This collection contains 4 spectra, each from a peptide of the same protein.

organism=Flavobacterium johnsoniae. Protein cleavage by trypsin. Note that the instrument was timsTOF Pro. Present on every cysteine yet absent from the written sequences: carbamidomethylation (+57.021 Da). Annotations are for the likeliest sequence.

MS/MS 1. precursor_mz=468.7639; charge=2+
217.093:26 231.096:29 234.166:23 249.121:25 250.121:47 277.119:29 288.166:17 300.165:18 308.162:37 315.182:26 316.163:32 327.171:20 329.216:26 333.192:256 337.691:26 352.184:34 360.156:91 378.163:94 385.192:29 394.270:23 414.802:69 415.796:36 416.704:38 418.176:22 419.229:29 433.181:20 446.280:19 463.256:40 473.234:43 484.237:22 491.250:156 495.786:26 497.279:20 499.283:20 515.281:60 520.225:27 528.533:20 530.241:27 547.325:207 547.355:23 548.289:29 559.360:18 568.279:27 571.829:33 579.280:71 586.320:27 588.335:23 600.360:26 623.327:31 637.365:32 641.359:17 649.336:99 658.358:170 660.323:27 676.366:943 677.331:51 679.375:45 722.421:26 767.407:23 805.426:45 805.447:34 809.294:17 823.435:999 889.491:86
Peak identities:
mz,ion
333.192,y2
446.280,y3
547.325,y4
676.366,y5
823.435,y6
491.250,b4
315.182,y2-H2O
316.163,y2-NH3
658.358,y5-H2O
805.426,y6-H2O
473.234,b4-H2O
586.320,b5-H2O
463.256,a4
231.096,internal ET
277.119,internal FE
360.156,internal FET-H2O
378.163,internal FET
Candidates, best first:
1. IFETLWK - secure

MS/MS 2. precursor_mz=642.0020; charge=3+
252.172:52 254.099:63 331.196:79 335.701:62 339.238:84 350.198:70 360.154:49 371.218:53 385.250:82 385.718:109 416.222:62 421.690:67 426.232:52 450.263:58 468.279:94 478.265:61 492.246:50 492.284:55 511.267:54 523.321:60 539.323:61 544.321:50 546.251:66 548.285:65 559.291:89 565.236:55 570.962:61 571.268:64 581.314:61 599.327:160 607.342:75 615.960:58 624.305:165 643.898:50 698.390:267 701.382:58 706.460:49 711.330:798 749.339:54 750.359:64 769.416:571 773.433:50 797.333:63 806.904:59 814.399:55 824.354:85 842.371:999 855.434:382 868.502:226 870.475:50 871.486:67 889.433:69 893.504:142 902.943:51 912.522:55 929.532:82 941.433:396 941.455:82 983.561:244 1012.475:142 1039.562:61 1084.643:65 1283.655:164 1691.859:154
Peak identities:
mz,ion
624.305,y5
711.330,y6
842.371,y7
421.690,y7(2+)
941.433,y8
1012.475,y9
750.359,y13(2+)
806.904,y14(2+)
855.434,y15(2+)
912.522,b8
983.561,b9
492.284,b9(2+)
607.342,b11(2+)
492.246,y4-H2O
824.354,y7-H2O
1691.859,y15-H2O
339.238,internal PLK
468.279,internal PLKE
698.390,internal PLKEMV
Candidates, best first:
1. LTPLKEMVAVMSNEYAK - secure

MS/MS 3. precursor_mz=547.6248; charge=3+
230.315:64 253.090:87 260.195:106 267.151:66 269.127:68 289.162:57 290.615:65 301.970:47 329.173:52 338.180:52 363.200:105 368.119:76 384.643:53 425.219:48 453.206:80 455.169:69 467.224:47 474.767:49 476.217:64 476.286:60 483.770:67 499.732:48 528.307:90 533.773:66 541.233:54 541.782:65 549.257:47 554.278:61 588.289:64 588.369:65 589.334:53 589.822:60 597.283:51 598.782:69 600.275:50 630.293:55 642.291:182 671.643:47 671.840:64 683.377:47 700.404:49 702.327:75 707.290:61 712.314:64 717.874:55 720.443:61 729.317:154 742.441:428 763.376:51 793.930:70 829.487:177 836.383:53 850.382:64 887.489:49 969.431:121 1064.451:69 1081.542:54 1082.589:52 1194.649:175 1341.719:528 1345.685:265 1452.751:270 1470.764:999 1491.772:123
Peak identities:
mz,ion
260.195,y2
588.369,y5
742.441,y7
829.487,y8
483.770,y9(2+)
1081.542,y10
1194.649,y11
1341.719,y12
1470.764,y13
474.767,y9-H2O(2+)
1452.751,y13-H2O
253.090,internal DH
453.206,internal LDHS
Candidates, best first:
1. GIEFLDHSPGNTLIK - secure

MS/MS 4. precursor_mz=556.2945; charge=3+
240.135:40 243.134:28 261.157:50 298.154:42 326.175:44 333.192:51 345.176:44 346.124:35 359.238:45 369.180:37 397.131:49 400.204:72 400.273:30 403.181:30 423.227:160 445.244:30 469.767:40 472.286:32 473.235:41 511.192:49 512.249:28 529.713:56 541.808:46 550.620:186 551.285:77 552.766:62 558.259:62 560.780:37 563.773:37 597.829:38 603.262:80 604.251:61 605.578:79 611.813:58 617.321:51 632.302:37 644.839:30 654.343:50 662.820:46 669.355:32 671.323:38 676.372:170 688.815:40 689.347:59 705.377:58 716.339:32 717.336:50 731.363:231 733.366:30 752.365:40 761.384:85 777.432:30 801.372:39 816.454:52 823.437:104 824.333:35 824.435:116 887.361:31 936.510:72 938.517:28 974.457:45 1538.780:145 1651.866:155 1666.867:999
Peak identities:
mz,ion
333.192,y2
676.372,y5
823.437,y6
936.510,y7
705.377,y11(2+)
1538.780,y12
345.176,b3
603.262,b5
731.363,b6
560.780,b9(2+)
761.384,y12-NH3(2+)
240.135,b2-H2O
752.365,b12-NH3(2+)
550.620,p-NH3(3+)
1666.867,p
346.124,internal ESE
Candidates, best first:
1. KESEEKIFETLWK - secure

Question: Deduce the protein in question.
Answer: Kdo domain containing protein (SAMN05444388_105263, A0A1M5P7I4).

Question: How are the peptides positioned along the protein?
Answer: GIEFLDHSPGNTLIK (150-164), LTPLKEMVAVMSNEYAK (199-215), KESEEKIFETLWK (219-231), IFETLWK (225-231).

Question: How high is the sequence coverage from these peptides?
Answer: 18% of the protein: 45 of 255 residues.